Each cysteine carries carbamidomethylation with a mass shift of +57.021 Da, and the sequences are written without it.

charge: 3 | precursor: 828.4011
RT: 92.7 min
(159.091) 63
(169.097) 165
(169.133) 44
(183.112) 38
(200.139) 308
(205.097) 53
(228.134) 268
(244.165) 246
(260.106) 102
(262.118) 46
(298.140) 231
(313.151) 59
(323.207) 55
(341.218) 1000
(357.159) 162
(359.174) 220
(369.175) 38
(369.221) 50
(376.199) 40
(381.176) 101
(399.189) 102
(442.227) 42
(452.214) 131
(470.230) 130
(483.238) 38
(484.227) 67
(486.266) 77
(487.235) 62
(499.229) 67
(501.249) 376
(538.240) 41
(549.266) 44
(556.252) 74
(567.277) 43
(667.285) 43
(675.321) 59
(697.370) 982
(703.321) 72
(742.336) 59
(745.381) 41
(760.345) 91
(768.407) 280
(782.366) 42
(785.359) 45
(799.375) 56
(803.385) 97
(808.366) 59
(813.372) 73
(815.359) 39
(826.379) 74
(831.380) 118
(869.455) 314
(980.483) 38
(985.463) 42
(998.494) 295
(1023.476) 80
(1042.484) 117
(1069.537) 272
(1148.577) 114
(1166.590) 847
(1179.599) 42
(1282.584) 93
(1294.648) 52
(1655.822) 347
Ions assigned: 244.165: y2 +PK | 341.218: y3 +P | 501.249: y4 +C | 697.370: y6 +PV | 768.407: y7 +A | 869.455: y8 +T | 998.494: y9 +E | 1069.537: y10 +A | 1166.590: y11 +P | 1294.648: y13 +GA | 228.134: b2 +NL | 359.174: b3 +M | 487.235: b4 +Q | 799.375: b8 | 985.463: b9 +W | 1042.484: b10 +G | 323.207: y3-H2O | 483.238: y4-H2O | 484.227: y4-NH3 | 376.199: y7-NH3²⁺ | 980.483: y9-H2O | 1148.577: y11-H2O | 200.139: a2 | 169.097: internal AP | 205.097: internal GF | 260.106: internal MQ | 262.118: internal GFG | 298.140: internal PAE | 313.151: internal QPS | 357.159: internal MQP | 369.175: internal APAE | 399.189: internal PAET | 499.229: internal PSAGW | 556.252: internal PSAGWG | 567.277: internal PAETAP | 159.091: imm(W)
Top candidate: NLMQPSAGWGFGAPAETAPVCPPK [99%]
Calculated mass: 2482.1773 Da | Mass error: +1.7 ppm | Matched intensity: 77% | Bond coverage: 16 of 23 | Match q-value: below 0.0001 | Neutral mass: 2482.181 Da | Order taken from the database: N1-L2, P5-G8, G12-A13, P19-V20, P23-K24

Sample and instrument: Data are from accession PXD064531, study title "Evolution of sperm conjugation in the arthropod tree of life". Recorded for this sample: organism: Cuerna striata; material: spermatostyles (pooled from several males); extract: SDS-PAGE gel slice, in-gel tryptic digest; fraction: gel slice 2. For digestion, trypsin was used. Measurements were performed with Orbitrap Fusion Lumos as the instrument.